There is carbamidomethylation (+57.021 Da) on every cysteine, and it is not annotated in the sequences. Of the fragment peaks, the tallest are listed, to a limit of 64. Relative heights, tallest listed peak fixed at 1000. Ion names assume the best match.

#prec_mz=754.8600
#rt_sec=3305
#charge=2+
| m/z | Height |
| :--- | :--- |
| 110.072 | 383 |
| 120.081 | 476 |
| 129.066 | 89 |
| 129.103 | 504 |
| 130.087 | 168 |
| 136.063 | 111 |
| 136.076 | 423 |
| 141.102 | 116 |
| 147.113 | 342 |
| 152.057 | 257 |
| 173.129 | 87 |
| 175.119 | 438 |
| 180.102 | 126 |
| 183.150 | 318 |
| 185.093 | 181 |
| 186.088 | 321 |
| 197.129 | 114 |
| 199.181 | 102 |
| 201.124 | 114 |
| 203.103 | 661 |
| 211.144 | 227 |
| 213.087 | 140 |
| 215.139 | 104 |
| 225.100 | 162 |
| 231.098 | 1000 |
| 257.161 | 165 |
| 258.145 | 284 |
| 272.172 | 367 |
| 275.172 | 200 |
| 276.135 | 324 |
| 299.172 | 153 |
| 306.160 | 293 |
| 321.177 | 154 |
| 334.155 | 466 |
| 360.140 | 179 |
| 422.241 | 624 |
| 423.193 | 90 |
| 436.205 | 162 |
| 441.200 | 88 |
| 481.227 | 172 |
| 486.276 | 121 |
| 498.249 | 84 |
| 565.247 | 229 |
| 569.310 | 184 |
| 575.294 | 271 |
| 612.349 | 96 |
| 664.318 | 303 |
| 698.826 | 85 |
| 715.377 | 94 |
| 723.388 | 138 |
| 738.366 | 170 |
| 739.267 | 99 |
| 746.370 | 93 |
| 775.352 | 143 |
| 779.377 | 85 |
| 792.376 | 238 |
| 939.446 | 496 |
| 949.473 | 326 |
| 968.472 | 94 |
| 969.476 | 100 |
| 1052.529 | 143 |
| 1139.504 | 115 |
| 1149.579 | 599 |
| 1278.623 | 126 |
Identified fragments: y1 147.113 | y3 321.177 | y4 436.205 | y5 565.247 | y6 664.318 | y7 792.376 | y8 939.446 | y9 1052.529 | y10 1149.579 | y10 2+ 575.294 | y11 1278.623 | b2 231.098 | b3 360.140 | y1-H2O 129.103 | y1-NH3 130.087 | y7-NH3 775.352 | b2-H2O 213.087 | a2 203.103 | int PLFQ 486.276 | imm F 120.081
Ranked matches:
1. TEEPLFQVEDSSK (confidence 99%)
PTMs: none
Molecular formula: C65H101N15O26
Error: +0.8 ppm
Cleavages seen: 10 of 12
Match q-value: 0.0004
Protein match: Late secretory pathway protein AVL9 homolog (AVL9, Q8NBF6)
Residues: 293-305
Species: Homo sapiens
Neutral mass: 1507.705 Da
Residues whose order the peaks leave open: T1-E2

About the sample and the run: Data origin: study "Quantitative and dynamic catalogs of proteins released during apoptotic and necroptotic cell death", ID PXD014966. The specimen is from Homo sapiens. Experimental condition: treatment: vehicle (DMSO); time: 7 h; method: label-free. Digestion enzyme: trypsin. Tandem mass spectra were obtained by HCD.